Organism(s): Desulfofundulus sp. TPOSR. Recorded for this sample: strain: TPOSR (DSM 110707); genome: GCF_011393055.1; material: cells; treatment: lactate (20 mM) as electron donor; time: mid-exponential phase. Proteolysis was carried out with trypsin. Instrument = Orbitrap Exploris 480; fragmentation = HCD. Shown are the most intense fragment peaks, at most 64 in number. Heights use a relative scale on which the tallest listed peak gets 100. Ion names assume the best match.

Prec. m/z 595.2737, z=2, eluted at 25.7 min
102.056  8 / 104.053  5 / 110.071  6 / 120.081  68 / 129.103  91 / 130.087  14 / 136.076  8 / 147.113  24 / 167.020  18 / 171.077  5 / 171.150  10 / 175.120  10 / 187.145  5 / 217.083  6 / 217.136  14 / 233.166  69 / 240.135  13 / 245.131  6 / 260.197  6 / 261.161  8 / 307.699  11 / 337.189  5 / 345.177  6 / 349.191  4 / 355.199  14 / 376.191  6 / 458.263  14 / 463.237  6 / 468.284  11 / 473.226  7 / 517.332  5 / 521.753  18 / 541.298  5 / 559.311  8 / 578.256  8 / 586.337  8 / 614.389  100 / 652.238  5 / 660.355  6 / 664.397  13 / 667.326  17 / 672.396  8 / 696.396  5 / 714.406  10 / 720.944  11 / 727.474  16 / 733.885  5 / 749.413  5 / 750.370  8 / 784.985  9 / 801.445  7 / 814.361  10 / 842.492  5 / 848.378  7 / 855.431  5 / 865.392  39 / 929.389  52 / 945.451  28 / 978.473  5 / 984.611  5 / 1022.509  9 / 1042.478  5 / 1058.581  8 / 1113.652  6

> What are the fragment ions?
y1	147.113
y3	349.191
y4	463.237
y6	667.326
y7	814.361
y8	929.389
y9	1042.478
b2	261.161
b3	376.191
y1-H2O	129.103
y1-NH3	130.087
y8-CH4SO	865.392
y9-CH4SO	978.473
a2	233.166
imm(M)	104.053
imm(F)	120.081

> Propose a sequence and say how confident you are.
FIDM[+15.9949]GFNAMK, probability 99%

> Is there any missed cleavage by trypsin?
None were missed.

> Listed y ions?
y1, y3, y4, y6, y7, y8 and y9.

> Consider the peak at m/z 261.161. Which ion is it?
The ion at m/z 261.161 is b2, corresponding to the first 2 residues (FI), charge 1+.